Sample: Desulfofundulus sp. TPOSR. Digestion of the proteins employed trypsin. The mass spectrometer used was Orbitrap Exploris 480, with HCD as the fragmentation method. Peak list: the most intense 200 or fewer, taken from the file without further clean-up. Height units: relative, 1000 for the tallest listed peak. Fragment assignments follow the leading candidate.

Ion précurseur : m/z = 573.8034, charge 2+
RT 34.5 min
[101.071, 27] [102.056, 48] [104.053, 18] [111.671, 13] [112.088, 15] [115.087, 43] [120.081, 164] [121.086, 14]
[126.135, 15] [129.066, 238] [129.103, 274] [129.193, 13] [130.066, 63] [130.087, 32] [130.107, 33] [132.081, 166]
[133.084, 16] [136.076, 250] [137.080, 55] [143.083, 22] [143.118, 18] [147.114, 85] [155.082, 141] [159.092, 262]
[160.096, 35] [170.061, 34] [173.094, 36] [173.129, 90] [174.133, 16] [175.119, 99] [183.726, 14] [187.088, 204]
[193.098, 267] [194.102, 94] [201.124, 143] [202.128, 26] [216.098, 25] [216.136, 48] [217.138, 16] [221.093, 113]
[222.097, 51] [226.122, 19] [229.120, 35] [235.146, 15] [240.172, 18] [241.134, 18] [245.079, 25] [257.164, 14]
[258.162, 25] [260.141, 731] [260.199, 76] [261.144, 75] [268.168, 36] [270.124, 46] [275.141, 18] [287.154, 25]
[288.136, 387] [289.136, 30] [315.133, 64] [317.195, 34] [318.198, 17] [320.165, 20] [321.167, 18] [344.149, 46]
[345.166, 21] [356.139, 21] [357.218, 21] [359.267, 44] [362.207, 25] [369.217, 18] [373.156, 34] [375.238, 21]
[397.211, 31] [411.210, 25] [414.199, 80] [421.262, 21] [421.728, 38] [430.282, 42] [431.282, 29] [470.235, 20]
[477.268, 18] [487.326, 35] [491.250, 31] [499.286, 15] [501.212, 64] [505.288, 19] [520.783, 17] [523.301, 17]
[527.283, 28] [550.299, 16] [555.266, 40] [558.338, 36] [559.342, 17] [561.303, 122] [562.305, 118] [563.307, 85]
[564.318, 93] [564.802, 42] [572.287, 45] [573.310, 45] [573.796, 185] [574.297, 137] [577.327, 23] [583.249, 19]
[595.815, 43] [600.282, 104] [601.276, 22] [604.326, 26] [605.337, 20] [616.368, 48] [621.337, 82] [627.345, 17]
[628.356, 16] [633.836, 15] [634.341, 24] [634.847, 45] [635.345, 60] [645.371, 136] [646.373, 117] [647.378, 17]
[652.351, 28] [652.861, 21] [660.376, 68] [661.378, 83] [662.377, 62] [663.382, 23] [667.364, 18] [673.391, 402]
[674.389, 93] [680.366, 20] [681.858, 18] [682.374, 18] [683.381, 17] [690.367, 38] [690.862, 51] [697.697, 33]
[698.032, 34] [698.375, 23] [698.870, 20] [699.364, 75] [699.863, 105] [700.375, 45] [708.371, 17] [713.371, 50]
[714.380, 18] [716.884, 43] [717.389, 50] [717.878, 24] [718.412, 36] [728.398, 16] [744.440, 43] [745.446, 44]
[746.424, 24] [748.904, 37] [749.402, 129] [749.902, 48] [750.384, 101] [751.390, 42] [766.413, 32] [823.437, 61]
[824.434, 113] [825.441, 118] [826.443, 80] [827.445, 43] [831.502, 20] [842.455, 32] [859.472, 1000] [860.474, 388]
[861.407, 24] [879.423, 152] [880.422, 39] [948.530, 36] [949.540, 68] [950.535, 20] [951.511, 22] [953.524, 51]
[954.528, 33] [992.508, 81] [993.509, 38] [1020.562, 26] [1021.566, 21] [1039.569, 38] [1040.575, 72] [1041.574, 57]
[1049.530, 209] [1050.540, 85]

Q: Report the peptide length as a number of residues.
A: Residues: 9.

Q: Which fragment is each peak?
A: 147.114 is y1; 260.199 is y2; 359.267 is y3; 487.326 is y4; 616.368 is y5; 673.391 is y6; 859.472 is y7; 288.136 is b2; 129.103 is y1-18; 130.087 is y1-17; 421.728 is y7-17(2+); 270.124 is b2-18; 260.141 is a2; 564.802 is parent-18(2+); 315.133 is int. GEQ; 414.199 is int. GEQV; 501.212 is int. WGEQ; 101.071 is Imm-Q; 102.056 is Imm-E; 159.092 is Imm-W; 160.096 is Imm-W iso1; 261.144 is a2 iso1; 289.136 is b2 iso1; 674.389 is y6 iso1; 860.474 is y7 iso1

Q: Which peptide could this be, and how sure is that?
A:
1. TWWGEQVLK (secure, 99%)
Likely interfering peptide: GYVEDLSKYVGETVR/3 at m/z 572.29, with 175.119 is y1; 221.093 is b2; 375.238 is y3; 561.303 is y5; 660.376 is y6; 823.437 is y7